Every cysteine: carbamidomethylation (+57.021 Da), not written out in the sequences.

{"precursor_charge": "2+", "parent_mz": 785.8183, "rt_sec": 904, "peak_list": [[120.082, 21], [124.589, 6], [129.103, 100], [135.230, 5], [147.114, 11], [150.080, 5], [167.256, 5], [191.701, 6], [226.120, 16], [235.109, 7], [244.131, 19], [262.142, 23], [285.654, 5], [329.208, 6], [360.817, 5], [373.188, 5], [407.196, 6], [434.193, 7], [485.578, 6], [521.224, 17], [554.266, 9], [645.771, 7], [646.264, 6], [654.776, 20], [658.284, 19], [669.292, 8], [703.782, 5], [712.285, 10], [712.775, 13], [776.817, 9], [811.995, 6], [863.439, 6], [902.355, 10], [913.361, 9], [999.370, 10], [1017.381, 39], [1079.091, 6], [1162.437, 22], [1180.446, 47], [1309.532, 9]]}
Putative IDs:
1) FDKYDEDHSGDDK, high, 99%
Mods: none
Monoisotopic mass: 1569.6219 Da
Precursor error: +0.1 ppm
Matched intensity: 83%
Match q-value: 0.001
Precursor neutral mass: 1569.622 Da
Stretches of unproven order: E6-D7, G10-D11
Marked peaks:
m/z 129.103: y1-H2O
m/z 1180.446: y10
m/z 1017.381: y9
m/z 262.142: y2
m/z 1162.437: y10-H2O
m/z 120.082: Imm-F
m/z 654.776: y11^2
m/z 658.284: y6
m/z 244.131: y2-H2O
m/z 521.224: y5
m/z 712.775: b12^2
m/z 147.114: y1
m/z 902.355: y8
m/z 712.285: y12^2
m/z 999.370: y9-H2O
m/z 913.361: b7
m/z 776.817: precursor-H2O^2
m/z 554.266: b4
m/z 669.292: b5
m/z 434.193: y4
m/z 235.109: a2
m/z 645.771: y11-H2O^2
m/z 646.264: y11-NH3^2
m/z 407.196: internal DKY
m/z 703.782: y12-NH3^2
m/z 373.188: b3-H2O

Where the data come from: Digest: trypsin. The fragmentation method was HCD, and the measurements were made on Orbitrap Exploris 480.